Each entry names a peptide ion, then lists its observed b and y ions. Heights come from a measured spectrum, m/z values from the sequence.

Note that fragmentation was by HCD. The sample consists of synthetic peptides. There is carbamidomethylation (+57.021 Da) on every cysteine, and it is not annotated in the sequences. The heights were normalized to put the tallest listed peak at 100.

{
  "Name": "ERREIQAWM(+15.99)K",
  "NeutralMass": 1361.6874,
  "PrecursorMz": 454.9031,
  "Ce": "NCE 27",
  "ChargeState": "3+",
  "mass": [883.4744, 792.4073, 679.3232, 608.7982, 571.2947, 551.2646, 539.2791, 535.2805, 480.2275, 442.2408, 406.7223, 342.6930, 294.1482, 286.1510, 276.1360, 221.6297, 147.1128],
  "rel": [2, 3, 3, 68, 1, 9, 3, 100, 4, 42, 9, 3, 8, 9, 3, 3, 25],
  "ion": ["b7", "y6", "y5", "b9++", "b4", "y4", "y8++", "b8++", "y3", "b7++", "b6++", "b5++", "y2", "b2", "y4++", "b3++", "y1"]
}

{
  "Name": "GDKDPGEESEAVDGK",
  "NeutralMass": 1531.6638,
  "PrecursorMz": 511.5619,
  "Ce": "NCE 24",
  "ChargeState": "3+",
  "mass": [1115.4487, 1044.4116, 963.4266, 915.3690, 834.3840, 828.3370, 705.3414, 699.2944, 680.8150, 665.2757, 618.3093, 616.7675, 607.7622, 570.2518, 559.2540, 558.2280, 522.7095, 513.2303, 489.2667, 458.1881, 418.2296, 417.6956, 416.1776, 414.6721, 353.1743, 350.1508, 319.1612, 309.6583, 301.1506, 285.6295, 257.1188, 245.1370, 204.1343, 173.0557, 147.1128],
  "rel": [3, 3, 3, 10, 36, 33, 100, 62, 18, 2, 54, 3, 5, 28, 9, 13, 14, 4, 93, 22, 37, 8, 28, 45, 22, 43, 41, 2, 5, 7, 2, 2, 29, 14, 2],
  "ion": ["b11", "b10", "y9", "b9", "y8", "b8", "y7", "b7", "y13++", "b13++", "y6", "y12++", "b12++", "b6", "y11++", "b11++", "b10++", "b5", "y5", "b9++", "y4", "y8++", "b4", "b8++", "y7++", "b7++", "y3", "y6++", "b3", "b6++", "b5++", "y5++", "y2", "b2", "y1"]
}

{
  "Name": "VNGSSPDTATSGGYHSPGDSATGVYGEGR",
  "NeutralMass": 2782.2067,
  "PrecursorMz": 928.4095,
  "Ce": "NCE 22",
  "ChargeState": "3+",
  "mass": [1518.6455, 1489.6666, 1431.6135, 1352.6077, 1342.5764, 1285.5549, 1276.5441, 1265.5757, 1257.0442, 1213.5282, 1170.0122, 1168.5229, 1121.4858, 1111.5015, 1101.9803, 1063.9723, 1023.9354, 1013.4485, 996.4745, 977.9299, 973.4116, 937.8930, 930.4163, 927.4061, 909.4424, 894.3770, 883.8901, 855.3793, 838.4053, 829.3687, 826.8686, 759.8264, 758.3315, 745.3369, 737.3577, 716.3104, 680.3362, 676.8075, 657.2839, 633.2914, 581.2678, 445.2041, 418.2045, 358.1721, 271.1401, 214.1186, 136.0737],
  "rel": [1, 1, 1, 4, 4, 38, 3, 11, 10, 28, 100, 1, 5, 1, 1, 11, 1, 10, 7, 16, 2, 1, 1, 10, 1, 3, 5, 2, 4, 2, 1, 4, 1, 2, 4, 2, 1, 2, 2, 5, 5, 7, 2, 6, 8, 15, 1],
  "ion": ["b16", "y15", "b15", "y14", "y28++", "y27++", "b27++", "y13", "y26++", "y25++", "y24++", "y12", "y23++", "y11", "b24++", "y22++", "b22++", "y21++", "y10", "y20++", "b21++", "b20++", "b10", "y19++", "y9", "b19++", "y18++", "y17++", "y8", "b9", "y16++", "b16++", "b8", "y15++", "y7", "b15++", "y6", "y14++", "b7", "y13++", "y5", "b5", "y4", "b4", "b3", "b2", "imm(Y)"]
}

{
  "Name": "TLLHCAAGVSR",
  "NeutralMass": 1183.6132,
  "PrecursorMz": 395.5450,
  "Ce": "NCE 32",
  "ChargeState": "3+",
  "mass": [857.4047, 720.3458, 696.3497, 625.3126, 560.3151, 542.2900, 489.2780, 485.7480, 465.2820, 429.2060, 418.2408, 384.1971, 361.2194, 313.1600, 262.1510, 215.1390, 181.1133, 175.1190],
  "rel": [7, 100, 3, 3, 39, 4, 34, 10, 3, 63, 59, 1, 8, 1, 22, 13, 1, 15],
  "ion": ["y8", "y7", "b6", "b5", "y6", "y10++", "y5", "y9++", "b4", "y8++", "y4", "b7++", "y3", "b5++", "y2", "b2", "y3++", "y1"]
}

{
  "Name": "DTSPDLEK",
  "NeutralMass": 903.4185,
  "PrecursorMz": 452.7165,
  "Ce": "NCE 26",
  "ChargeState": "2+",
  "mass": [789.3989, 688.3512, 601.3192, 504.2664, 401.1667, 395.2031, 389.2395, 344.6792, 304.1139, 301.1632, 276.1554, 217.0819, 147.1128],
  "rel": [2, 100, 82, 8, 1, 1, 9, 11, 1, 16, 5, 32, 6],
  "ion": ["y7", "y6", "y5", "y4", "b4", "y7++", "y3", "y6++", "b3", "y5++", "y2", "b2", "y1"]
}